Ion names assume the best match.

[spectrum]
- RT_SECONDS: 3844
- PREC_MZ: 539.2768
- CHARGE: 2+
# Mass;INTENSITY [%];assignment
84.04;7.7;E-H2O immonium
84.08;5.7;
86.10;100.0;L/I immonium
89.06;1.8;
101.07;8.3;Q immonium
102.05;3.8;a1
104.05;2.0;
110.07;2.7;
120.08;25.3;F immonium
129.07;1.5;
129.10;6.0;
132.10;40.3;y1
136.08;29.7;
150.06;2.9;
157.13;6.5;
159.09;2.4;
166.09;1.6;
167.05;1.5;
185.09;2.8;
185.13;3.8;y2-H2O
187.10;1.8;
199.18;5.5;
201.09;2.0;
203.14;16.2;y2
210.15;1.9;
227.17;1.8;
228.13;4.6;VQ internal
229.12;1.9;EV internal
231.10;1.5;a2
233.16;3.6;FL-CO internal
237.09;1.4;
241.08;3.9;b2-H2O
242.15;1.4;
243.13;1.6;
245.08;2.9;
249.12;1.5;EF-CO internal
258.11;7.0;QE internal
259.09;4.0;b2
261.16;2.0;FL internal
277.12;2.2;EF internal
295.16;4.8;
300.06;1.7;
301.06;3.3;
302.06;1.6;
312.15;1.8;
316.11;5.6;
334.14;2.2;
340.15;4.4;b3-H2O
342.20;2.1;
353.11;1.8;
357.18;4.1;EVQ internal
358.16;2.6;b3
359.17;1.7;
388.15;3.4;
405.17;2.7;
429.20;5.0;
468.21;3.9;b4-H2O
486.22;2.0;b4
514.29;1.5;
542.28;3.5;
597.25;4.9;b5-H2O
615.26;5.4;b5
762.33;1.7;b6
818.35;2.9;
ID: EEVQEFLAL - 0.99
PTMs: none | Formula: C49H76N10O17 | Calculated monoisotopic mass: 1076.5390 Da | Intensity explained: 67% | Cleavages seen: 7 of 8 | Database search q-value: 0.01 | Protein: Sorting nexin-19 (SNX19, Q92543) | Taxon: Homo sapiens | Measured neutral mass: 1076.539 Da

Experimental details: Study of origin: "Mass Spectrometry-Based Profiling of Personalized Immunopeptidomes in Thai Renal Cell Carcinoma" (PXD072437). Sample source (organism): Homo sapiens. Recorded for this sample: material: kidney tumour tissue; clinical group: renal cell carcinoma; extract: HLA class I immunopeptides (W6/32 immunoprecipitation); fraction: 7. The experiment did not involve protease digestion of the sample. Source instrument: Q Exactive HF.